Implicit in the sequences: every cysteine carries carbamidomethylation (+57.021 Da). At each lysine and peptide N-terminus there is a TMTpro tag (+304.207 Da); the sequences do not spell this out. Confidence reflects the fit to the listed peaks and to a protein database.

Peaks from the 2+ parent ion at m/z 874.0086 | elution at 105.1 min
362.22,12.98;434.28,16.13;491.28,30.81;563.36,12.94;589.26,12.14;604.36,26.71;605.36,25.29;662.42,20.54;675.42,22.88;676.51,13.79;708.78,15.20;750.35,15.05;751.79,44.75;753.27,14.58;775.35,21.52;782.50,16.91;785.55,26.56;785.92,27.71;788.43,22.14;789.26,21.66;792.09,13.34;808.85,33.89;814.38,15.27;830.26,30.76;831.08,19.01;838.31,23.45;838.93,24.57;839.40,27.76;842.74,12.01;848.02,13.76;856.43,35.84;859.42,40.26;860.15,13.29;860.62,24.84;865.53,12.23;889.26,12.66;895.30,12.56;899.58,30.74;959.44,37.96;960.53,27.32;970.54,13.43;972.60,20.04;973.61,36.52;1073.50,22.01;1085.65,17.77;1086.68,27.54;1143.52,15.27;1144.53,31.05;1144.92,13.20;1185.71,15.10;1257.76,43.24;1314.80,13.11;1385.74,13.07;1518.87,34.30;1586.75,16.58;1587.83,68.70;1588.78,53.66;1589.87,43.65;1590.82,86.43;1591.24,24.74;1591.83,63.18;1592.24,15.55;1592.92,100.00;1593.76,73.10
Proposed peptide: GELALAILVEQMR - 90%
Chemical formula: C71[13C]7H136N18[15N]2O22S
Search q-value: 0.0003
Observed mass: 1746.003 Da
Matched peaks: 859.42 [b6], 959.44 [y8], 491.28 [b2], 960.53 [y8 isotope], 604.36 [b3], 675.42 [b4], 788.43 [b5], 775.35 [y6], 662.42 [y5], 972.60 [b7], 1085.65 [b8], 434.28 [y3], 1143.52 [y10], 1385.74 [y12], 362.22 [b1], 563.36 [y4]

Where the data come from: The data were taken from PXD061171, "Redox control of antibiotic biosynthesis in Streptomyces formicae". Origin (species): Streptomyces formicae. Experimental condition: material: whole-cell biomass; medium: SFM agar; time: 5 days growth. Proteins were subjected to digestion with trypsin. Instrument: Orbitrap Eclipse (fragmentation by CID). Fragments were measured at unit resolution, so match them within 0.5 m/z.